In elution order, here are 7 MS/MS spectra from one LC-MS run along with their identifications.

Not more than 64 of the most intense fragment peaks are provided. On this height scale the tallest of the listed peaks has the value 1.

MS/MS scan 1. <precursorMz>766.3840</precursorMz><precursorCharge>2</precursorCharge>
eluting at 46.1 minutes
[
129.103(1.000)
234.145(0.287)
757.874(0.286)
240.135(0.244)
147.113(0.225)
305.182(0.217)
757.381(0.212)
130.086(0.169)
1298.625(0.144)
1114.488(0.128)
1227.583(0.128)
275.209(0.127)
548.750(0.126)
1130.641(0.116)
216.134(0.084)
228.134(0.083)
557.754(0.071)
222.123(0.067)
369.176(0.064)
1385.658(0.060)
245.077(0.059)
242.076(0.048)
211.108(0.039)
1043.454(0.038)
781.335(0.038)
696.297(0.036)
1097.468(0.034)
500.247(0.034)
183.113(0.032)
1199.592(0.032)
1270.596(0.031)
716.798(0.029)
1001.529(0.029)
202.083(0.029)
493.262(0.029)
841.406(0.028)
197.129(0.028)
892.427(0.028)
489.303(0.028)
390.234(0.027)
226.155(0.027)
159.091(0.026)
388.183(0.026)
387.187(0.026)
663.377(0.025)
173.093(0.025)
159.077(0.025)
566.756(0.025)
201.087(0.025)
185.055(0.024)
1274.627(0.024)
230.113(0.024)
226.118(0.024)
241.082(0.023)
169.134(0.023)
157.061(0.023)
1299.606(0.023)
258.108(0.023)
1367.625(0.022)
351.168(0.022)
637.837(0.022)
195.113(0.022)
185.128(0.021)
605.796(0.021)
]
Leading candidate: QELEREEEALASK
Assignment confidence: firm, 99%
Modifications: none
Precursor mass error: +0.6 ppm
Bond coverage: 6 of 12
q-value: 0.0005
Order taken from the database: Q1-E2, L3-E8
Peak annotations: y1-H2O+ (129.10); y2+ (234.15); precursor-NH3++ (757.87); y1+ (147.11); y3+ (305.18); precursor-H2O++ (757.38); y1-NH3+ (130.09); b11+ (1298.63); b10+ (1227.58); b9-H2O++ (548.75); y2-H2O+ (216.13); b9++ (557.75); b12+ (1385.66); b8+ (1043.45); b9-NH3+ (1097.47); a10+ (1199.59); y5+ (489.30); internal-EA-CO (173.09); internal-AS (159.08); internal-EA (201.09); a2+ (230.11); b2-NH3+ (241.08); b2+ (258.11); y11++ (637.84); internal-AL (185.13)

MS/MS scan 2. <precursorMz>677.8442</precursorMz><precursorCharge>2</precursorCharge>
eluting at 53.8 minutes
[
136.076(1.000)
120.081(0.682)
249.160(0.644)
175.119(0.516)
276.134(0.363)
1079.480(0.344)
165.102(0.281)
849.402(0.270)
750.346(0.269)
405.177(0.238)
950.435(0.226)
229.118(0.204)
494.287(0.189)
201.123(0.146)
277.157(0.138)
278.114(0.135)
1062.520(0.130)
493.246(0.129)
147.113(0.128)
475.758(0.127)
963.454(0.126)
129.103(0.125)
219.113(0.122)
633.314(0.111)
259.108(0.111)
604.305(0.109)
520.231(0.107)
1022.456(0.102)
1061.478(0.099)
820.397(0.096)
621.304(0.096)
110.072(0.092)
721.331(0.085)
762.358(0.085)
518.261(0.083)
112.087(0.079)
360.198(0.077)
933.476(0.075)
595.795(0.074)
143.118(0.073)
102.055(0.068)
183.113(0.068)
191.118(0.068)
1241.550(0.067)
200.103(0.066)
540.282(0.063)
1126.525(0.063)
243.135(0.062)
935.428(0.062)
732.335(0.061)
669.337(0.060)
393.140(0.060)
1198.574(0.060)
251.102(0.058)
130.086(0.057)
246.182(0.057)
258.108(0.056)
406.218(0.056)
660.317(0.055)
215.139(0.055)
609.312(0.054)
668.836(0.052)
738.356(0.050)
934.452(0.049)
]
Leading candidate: FQELVEDYRR
Assignment confidence: firm, 99%
Modifications: none
Precursor mass error: +4.5 ppm
Bond coverage: 8 of 9
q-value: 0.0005
Order taken from the database: Y8-R9
Peak annotations: immonium Y (136.08); immonium F (120.08); y1+ (175.12); b2+ (276.13); b3+ (405.18); internal-VE (229.12); y3+ (494.29); internal-VE-CO (201.12); y8-NH3+ (1062.52); y7++ (475.76); b2-NH3+ (259.11); y9++ (604.31); y6-NH3+ (820.40); y5-NH3+ (721.33); b4+ (518.26); immonium R-NH3 (112.09); y7-NH3+ (933.48); y9-NH3++ (595.80); immonium E (102.06); y8++ (540.28); internal-EL (243.14); precursor-NH3++ (669.34); internal-QE (258.11); internal-EL-CO (215.14); y4+ (609.31); precursor-H2O++ (668.84); y5+ (738.36)

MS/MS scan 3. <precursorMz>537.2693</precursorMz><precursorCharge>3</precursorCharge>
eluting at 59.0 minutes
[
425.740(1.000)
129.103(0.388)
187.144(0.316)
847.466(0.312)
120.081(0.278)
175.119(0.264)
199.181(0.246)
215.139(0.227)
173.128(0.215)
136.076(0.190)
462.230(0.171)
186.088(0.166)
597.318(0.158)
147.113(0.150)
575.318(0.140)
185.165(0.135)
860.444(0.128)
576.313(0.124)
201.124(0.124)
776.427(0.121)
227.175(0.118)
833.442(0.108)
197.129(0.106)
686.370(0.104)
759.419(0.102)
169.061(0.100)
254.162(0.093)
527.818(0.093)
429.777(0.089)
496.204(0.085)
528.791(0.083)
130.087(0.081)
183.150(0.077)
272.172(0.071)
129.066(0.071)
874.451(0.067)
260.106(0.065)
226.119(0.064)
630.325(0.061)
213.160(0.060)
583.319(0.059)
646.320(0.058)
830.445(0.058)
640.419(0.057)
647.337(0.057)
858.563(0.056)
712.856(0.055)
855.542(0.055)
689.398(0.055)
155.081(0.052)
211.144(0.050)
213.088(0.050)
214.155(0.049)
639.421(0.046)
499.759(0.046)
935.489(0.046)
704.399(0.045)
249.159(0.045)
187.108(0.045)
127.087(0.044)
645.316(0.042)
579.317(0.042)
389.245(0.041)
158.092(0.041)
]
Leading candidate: GQMQISDPRPPMPR
Assignment confidence: firm, 99%
Modifications: none
Precursor mass error: -0.2 ppm
Bond coverage: 6 of 13
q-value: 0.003
Order taken from the database: G1-Q2, Q4-D7, P8-R9, P10-M12
Peak annotations: y7++ (425.74); y1+ (175.12); b2+ (186.09); y5+ (597.32); y7-NH3+ (833.44); b2-NH3+ (169.06); y2-H2O+ (254.16); y2+ (272.17); y11++ (647.34); y12++ (712.86); a2+ (158.09)
Another precursor seems to contribute: LLASINSTVR (2+), giving b2+ (227.18); y5+ (576.31); y6+ (689.40); y7+ (776.43); y8+ (847.47)

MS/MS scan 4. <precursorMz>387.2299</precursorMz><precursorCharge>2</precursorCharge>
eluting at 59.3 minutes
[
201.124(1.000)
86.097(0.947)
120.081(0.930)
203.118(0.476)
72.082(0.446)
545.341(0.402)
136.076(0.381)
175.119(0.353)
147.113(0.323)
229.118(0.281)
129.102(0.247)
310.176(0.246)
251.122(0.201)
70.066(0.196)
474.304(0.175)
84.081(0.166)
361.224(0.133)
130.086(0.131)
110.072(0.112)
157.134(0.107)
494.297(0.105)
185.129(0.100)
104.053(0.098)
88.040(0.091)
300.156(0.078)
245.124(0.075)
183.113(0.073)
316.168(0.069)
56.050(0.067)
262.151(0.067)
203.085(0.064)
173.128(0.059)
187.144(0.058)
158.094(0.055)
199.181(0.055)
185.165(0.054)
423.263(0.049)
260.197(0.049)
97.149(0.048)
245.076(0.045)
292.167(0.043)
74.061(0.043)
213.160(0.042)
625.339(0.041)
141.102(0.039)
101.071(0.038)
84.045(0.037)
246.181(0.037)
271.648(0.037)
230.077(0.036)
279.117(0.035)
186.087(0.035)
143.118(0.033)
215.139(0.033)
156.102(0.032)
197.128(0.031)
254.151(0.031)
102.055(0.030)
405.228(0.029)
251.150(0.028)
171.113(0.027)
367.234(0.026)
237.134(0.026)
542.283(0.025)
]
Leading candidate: DLALVSR
Assignment confidence: firm, 98%
Modifications: none
Precursor mass error: +1.2 ppm
Bond coverage: 5 of 6
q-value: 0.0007
Order taken from the database: D1-L2
Peak annotations: a2+ (201.12); immonium L/I (86.10); immonium V (72.08); y5+ (545.34); y1+ (175.12); b2+ (229.12); y4+ (474.30); y3+ (361.22); internal-LA-CO (157.13); b5-H2O+ (494.30); internal-LA (185.13); a1+ (88.04); b3+ (300.16); y2-NH3+ (245.12); y2+ (262.15); y1-NH3+ (158.09); internal-LV-CO (185.17); internal-LV (213.16)

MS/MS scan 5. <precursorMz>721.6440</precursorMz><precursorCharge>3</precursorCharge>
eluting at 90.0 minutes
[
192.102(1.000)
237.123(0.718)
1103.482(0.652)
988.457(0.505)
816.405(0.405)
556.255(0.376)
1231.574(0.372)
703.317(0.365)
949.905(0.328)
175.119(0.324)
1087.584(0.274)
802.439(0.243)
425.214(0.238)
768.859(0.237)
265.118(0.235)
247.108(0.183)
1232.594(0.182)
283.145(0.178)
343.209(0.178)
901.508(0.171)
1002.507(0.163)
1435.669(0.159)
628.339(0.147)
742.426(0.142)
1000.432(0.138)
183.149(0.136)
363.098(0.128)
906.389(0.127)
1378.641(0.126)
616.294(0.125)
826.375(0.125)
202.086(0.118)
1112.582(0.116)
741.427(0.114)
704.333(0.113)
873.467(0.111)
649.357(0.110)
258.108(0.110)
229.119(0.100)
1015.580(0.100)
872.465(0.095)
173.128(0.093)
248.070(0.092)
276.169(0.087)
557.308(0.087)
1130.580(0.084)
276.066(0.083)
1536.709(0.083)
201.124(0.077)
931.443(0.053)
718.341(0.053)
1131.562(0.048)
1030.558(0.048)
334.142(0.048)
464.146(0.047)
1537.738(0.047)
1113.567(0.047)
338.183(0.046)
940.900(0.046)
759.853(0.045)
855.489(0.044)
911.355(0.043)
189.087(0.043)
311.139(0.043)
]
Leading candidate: YTSC(+57.02)DTGFKDGDLFMSYR
Assignment confidence: firm, 99%
Modifications: carbamidomethylation on C4
Precursor mass error: +0.8 ppm
Bond coverage: 17 of 17
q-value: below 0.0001
Order taken from the database: none
Peak annotations: a2+ (237.12); y9+ (1103.48); y8+ (988.46); y6+ (816.41); y4+ (556.26); y10+ (1231.57); y5+ (703.32); y16++ (949.91); y1+ (175.12); y3+ (425.21); y13++ (768.86); b2+ (265.12); b2-H2O+ (247.11); y12+ (1435.67); y17++ (1000.43); internal-SC(+57.02)D (363.10); y15++ (906.39); y11+ (1378.64); y10++ (616.29); y14++ (826.38); internal-DL (229.12); internal-SC(+57.02) (248.07); internal-FK (276.17); internal-C(+57.02)D (276.07); y13+ (1536.71); internal-DL-CO (201.12); y7+ (931.44); y12++ (718.34); b3-H2O+ (334.14); internal-TSC(+57.02)D (464.15); y2+ (338.18); y16-H2O++ (940.90); y13-H2O++ (759.85); internal-TS (189.09)
Another precursor seems to contribute: FYQEMLAVDAPR (2+), giving b2+ (311.14); y3+ (343.21); y5+ (557.31); y6+ (628.34); y7+ (741.43); y8+ (872.47)

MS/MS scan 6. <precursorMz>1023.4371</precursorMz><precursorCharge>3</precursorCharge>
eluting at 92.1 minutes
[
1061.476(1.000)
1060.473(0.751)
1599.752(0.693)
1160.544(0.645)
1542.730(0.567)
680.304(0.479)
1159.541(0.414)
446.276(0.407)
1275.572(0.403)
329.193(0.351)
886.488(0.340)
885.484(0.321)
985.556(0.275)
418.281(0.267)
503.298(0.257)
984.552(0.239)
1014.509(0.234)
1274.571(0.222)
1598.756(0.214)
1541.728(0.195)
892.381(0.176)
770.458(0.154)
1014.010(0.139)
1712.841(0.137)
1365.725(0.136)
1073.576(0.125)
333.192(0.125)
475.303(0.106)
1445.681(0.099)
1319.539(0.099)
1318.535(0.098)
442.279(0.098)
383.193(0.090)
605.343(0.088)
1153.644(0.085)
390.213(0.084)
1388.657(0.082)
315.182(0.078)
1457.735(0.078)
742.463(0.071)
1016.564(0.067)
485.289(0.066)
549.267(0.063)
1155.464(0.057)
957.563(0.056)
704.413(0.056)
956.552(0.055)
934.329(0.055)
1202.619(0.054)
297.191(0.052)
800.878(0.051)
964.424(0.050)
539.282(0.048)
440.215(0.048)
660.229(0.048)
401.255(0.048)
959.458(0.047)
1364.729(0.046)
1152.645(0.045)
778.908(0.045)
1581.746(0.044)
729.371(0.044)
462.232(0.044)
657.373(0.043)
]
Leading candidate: TC(+57.02)ETGEPMEAETC(+57.02)DPGTEGPSQVYLPGR
Assignment confidence: good, 90%
Modifications: carbamidomethylation on C2 and carbamidomethylation on C13
Precursor mass error: +1.6 ppm
Bond coverage: 8 of 27
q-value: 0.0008
Order taken from the database: T1-D14, P15-T17, P20-Q22, P26-R28
Peak annotations: y3+ (329.19); y10+ (1073.58); y4+ (442.28); y5+ (605.34); y14+ (1457.74); y9+ (1016.56); y6+ (704.41); y11+ (1202.62); b6-H2O+ (660.23); y14++ (729.37)
Another precursor seems to contribute: KGFIGPGIDVPAPDMSTGER (2+), giving b3+ (333.19); b4+ (446.28); y4+ (462.23); b5+ (503.30); y5+ (549.27); b7+ (657.37); y6+ (680.30); b8+ (770.46); b9+ (885.48); y8+ (892.38); b10+ (984.55); y10+ (1060.47); b12+ (1152.65); y11+ (1159.54); y12+ (1274.57); b14+ (1364.73); y15+ (1541.73); y16+ (1598.76)

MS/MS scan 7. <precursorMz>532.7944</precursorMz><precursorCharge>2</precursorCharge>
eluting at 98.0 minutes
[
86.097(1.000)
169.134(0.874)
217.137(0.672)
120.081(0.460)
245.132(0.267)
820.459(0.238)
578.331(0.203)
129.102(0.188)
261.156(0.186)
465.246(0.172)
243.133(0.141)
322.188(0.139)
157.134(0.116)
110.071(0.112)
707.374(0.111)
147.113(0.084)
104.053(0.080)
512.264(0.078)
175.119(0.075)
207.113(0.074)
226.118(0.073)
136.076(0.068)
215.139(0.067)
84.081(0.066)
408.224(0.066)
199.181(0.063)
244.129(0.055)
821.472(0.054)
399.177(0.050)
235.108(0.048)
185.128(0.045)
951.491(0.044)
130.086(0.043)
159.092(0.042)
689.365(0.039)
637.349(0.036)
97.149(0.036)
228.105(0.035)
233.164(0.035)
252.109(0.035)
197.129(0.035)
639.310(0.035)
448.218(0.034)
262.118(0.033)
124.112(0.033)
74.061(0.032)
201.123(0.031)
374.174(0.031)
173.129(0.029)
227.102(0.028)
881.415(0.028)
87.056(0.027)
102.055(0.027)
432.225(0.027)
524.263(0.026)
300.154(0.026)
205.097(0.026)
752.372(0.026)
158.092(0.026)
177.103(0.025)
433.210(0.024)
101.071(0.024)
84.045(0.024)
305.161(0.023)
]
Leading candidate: LMLELGFNK
Assignment confidence: firm, 99%
Modifications: none
Precursor mass error: +0.6 ppm
Bond coverage: 8 of 8
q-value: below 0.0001
Order taken from the database: none
Peak annotations: immonium L/I (86.10); a2+ (217.14); immonium F (120.08); b2+ (245.13); y7+ (820.46); y5+ (578.33); y1-H2O+ (129.10); y2+ (261.16); y4+ (465.25); internal-LE (243.13); y6+ (707.37); y1+ (147.11); immonium M (104.05); internal-LE-CO (215.14); immonium K-NH3 (84.08); y3+ (408.22); y2-NH3+ (244.13); y8+ (951.49); y1-NH3+ (130.09); y6-H2O+ (689.37); y4-NH3+ (448.22); internal-FN (262.12); internal-MLE (374.17); immonium N (87.06); immonium E (102.06); internal-LGFN (432.23); internal-ELG (300.15); internal-GF (205.10); internal-GF-CO (177.10); immonium E-H2O (84.05)

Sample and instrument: Origin (species): Mus musculus. Tissue lysed, protein reduced/alkylated, digested (Trypsin/Lys-C on S-traps or LysN in urea), MCX/C18 cleanup; nanoLC C18 on Q Exactive Plus (top10 DDA) or EvoSep One with Orbitrap Fusion (DIA, 16 m/z windows). Experimental condition: genotype: wild type. The peptides come from proteins digested with trypsin. Fragmentation used: HCD.